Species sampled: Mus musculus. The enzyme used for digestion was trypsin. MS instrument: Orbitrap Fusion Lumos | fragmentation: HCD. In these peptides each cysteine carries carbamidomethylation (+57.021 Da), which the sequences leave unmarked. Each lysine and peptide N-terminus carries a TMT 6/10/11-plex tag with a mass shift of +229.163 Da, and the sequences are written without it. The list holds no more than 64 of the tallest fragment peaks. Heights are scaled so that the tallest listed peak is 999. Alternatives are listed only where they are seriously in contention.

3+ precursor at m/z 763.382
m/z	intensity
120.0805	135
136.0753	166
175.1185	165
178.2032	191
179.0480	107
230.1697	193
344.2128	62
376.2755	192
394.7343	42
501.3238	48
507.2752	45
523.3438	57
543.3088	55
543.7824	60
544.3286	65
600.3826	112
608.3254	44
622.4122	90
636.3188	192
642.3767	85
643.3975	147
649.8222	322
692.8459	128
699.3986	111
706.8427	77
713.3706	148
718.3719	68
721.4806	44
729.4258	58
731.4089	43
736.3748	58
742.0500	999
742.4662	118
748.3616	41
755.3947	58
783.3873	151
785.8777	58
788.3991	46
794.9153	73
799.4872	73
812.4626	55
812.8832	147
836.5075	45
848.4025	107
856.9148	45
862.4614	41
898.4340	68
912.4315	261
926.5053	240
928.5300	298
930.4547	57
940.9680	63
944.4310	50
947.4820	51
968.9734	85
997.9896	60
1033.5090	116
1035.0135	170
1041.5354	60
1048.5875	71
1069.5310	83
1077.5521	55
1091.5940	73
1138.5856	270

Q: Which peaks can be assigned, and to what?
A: y1 = 175.1185 | y5 = 600.3826 | y6 = 729.4258 | b1 = 344.2128 | b2 = 507.2752 | b3 = 636.3188 | b4 = 783.3873 | b5 = 930.4547 | b6²⁺ = 543.7824 | b8²⁺ = 649.8222 | b9²⁺ = 706.8427 | b13²⁺ = 944.4310 | y7-CH4SO = 812.4626 | y8-CH4SO = 926.5053 | y9-CH4SO = 1041.5354 | y10-CH4SO = 1138.5856 | b6-NH3 = 1069.5310 | a3 = 608.3254 | a4 = 755.3947 | precursor-CH4SO³⁺ = 742.0500 | immonium F = 120.0805 | immonium Y = 136.0753 | intact tag = 230.1697

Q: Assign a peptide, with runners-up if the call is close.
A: NYEFFRPDNM[Oxidation]EAQLIR
Certainty: 0.99
Alternatives: none